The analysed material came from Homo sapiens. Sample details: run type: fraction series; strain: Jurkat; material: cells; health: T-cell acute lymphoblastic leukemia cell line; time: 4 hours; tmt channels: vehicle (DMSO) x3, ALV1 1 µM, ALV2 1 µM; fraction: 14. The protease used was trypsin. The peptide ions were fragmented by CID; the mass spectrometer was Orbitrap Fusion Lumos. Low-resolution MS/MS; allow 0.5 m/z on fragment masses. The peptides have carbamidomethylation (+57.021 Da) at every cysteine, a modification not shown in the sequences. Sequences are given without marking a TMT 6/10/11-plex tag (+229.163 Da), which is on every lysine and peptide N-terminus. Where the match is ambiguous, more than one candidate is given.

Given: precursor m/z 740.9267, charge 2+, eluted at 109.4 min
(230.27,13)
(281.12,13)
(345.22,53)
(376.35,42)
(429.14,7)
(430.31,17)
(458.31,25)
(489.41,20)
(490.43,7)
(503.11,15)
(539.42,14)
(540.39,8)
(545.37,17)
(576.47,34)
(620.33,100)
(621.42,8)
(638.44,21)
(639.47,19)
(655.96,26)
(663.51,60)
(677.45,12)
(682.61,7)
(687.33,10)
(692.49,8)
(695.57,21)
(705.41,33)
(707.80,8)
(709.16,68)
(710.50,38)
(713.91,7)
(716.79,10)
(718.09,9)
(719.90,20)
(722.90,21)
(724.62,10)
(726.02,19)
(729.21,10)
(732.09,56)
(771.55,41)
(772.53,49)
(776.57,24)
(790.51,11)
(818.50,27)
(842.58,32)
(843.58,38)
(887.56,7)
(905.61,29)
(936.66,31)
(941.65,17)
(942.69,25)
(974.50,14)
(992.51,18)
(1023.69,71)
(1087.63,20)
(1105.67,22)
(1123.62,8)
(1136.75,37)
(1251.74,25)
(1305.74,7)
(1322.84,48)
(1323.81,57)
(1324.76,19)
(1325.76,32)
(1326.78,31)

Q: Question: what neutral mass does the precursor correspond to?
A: 1479.839 Da; that is (m/z − 1.00728) times 2.

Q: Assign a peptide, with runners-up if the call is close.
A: DISCLSSLK (confidence 0.99)

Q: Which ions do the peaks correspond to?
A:
345.22	b1
376.35	y1
430.31	a2
458.31	b2
489.41	y2
490.43	y2 13C
545.37	b3
576.47	y3
663.51	y4
677.45	a4
687.33	b4-H2O
705.41	b4
732.09	prec-H2O²⁺
776.57	y5
790.51	a5
818.50	b5
887.56	b6-H2O
905.61	b6
936.66	y6
974.50	b7-H2O
992.51	b7
1023.69	y7
1087.63	b8-H2O
1105.67	b8
1136.75	y8

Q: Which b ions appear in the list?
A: b1, b2, b3, b4, b5, b6, b7 and b8.

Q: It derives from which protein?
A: Transcription factor HIVEP2 (HIVEP2, P31629), residues 660 to 668.

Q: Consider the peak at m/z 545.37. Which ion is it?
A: The ion at m/z 545.37 is b3, corresponding to the first 3 residues (DIS), charge 1+.